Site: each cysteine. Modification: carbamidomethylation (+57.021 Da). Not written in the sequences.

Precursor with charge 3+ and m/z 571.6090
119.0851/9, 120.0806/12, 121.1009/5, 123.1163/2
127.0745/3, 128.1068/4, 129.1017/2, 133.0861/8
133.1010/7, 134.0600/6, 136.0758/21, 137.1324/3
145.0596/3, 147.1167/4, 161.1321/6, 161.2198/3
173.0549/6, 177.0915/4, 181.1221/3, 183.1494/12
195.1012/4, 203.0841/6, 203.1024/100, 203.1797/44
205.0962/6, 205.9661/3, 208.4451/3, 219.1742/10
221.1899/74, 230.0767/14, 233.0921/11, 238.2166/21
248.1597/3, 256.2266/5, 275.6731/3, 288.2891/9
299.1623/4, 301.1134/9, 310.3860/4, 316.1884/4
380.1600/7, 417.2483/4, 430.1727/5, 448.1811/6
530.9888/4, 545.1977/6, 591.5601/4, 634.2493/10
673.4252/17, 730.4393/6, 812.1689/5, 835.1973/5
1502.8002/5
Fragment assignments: [(120.08, "imm. F"), (136.08, "imm. Y"), (145.06, "a2"), (173.05, "b2"), (203.10, "y2"), (230.08, "b3"), (301.11, "b4"), (316.19, "y3"), (430.17, "b5-H2O"), (448.18, "b5"), (545.20, "b6-H2O"), (634.25, "b7")]
Match: DGGAFDAIGVYFSPIPS - 0.90
Mods: none; Share of listed intensity explained: 36%; Bonds covered: 7 of 16; Precursor neutral mass: 1711.805 Da; Residues the ladder does not order: D1-G2, D6-A7, I8-P14, P16-S17

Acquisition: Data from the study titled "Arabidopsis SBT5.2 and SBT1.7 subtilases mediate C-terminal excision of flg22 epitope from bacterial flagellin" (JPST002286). Recorded for this sample: organism: Arabidopsis thaliana; strain: Columbia; material: native 2D gel piece of submerged culture medium; genotype: wild type; medium: B5 liquid medium with 1% sucrose; extract: in-gel Lys-C/trypsin digest. The proteins had been digested by trypsin. Instrument = Q Exactive; fragmentation = HCD.